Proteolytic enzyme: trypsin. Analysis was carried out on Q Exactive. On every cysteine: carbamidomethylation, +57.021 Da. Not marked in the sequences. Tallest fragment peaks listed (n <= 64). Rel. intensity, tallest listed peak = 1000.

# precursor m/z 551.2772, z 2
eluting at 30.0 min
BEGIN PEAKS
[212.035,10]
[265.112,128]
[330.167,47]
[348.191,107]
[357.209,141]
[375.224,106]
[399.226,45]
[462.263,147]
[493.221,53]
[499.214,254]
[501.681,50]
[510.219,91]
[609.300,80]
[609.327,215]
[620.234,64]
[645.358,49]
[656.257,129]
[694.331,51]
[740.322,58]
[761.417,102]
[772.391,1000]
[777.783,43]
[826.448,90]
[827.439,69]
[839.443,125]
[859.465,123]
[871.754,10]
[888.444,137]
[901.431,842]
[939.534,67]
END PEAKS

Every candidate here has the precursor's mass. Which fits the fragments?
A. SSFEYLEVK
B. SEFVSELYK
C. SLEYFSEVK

The answer is C, SLEYFSEVK. Matched b and y fragment ions: 1 for A, 0 for B and 6 for C.

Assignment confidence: high
Peak annotations: {"375.224": "y3", "462.263": "y4", "609.327": "y5", "772.391": "y6", "901.431": "y7", "330.167": "b3", "357.209": "y3-H2O"}